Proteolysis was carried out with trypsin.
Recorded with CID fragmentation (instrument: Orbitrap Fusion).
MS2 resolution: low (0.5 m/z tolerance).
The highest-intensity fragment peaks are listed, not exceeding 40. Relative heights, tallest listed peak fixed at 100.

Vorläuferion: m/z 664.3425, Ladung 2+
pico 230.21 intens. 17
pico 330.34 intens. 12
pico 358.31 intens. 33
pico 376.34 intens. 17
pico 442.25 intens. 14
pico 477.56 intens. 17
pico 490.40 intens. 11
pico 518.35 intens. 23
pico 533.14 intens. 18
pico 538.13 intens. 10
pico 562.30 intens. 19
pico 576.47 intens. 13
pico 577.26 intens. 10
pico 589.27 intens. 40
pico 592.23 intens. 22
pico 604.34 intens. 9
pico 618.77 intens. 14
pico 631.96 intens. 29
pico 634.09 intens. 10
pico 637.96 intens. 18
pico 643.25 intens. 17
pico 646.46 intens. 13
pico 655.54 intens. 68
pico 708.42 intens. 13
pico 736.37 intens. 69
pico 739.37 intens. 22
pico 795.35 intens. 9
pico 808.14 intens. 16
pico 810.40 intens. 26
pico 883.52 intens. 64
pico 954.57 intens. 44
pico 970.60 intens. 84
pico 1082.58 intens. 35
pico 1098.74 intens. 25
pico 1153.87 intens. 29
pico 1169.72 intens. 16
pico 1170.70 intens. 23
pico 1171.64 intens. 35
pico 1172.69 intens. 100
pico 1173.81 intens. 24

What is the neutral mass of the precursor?
A neutral mass of 1326.670 Da follows from (m/z − 1.00728) × 2.

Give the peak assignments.
592.23  y5
739.37  y6
810.40  y7
970.60  y8
358.31  b1
518.35  b2
589.27  b3
736.37  b4
883.52  b5
954.57  b6
1082.58  b7
1153.87  b8
330.34  a1
490.40  a2
708.42  a4
655.54  parent-H2O(2+)

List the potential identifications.
[+229.1629]-QC[+57.0215]AFFAQAR
Reliability: 99%

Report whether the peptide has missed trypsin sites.
Missed cleavages: none.